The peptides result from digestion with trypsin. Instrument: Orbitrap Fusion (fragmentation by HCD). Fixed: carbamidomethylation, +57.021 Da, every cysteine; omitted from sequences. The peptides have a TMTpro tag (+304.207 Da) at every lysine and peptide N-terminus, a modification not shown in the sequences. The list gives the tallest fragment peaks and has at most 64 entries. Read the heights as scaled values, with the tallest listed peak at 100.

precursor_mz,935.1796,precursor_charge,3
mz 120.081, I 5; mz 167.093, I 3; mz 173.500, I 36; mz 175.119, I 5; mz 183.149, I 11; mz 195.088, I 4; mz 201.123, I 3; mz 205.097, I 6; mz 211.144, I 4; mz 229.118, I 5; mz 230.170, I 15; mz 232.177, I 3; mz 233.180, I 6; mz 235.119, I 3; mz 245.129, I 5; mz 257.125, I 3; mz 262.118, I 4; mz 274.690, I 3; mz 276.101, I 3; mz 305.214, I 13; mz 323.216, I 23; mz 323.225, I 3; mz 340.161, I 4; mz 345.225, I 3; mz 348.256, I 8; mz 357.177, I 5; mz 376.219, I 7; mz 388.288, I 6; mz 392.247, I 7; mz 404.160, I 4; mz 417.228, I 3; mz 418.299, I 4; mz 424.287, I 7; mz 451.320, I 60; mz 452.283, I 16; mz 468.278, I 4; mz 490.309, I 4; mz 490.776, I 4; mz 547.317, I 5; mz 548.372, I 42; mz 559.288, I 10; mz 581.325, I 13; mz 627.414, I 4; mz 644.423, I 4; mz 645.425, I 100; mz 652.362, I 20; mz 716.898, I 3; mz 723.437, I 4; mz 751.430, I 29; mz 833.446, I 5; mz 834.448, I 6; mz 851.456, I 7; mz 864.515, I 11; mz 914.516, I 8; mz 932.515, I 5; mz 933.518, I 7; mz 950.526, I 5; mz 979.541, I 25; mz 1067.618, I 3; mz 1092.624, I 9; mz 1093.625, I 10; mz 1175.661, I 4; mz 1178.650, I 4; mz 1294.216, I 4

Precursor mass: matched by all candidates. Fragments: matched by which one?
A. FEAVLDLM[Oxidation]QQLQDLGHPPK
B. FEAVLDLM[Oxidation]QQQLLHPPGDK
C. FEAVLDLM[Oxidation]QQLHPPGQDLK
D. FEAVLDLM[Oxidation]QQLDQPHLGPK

Option A.

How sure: 0.99
Ion assignments: 645.425 y3; 451.320 y1; 548.372 y2; 751.430 b4; 979.541 b6; 323.216 y3 2+; 652.362 b3; 452.283 b1; 305.214 cleaved tag; 581.325 b2; 864.515 b5; 1093.625 b7 13C; 1092.624 b7; 424.287 a1; 229.118 internal LD; 120.081 imm F; 357.177 internal LQD; 195.088 internal GH; 723.437 a4; 1175.661 b8-CH4SO; 627.414 y3-H2O; 1178.650 y8-NH3; 404.160 internal M[Oxidation]QQ; 167.093 internal GH-CO; 235.119 internal HP; 1067.618 y7; 274.690 y2 2+; 201.123 internal LD-CO; 257.125 internal QQ; 276.101 internal M[Oxidation]Q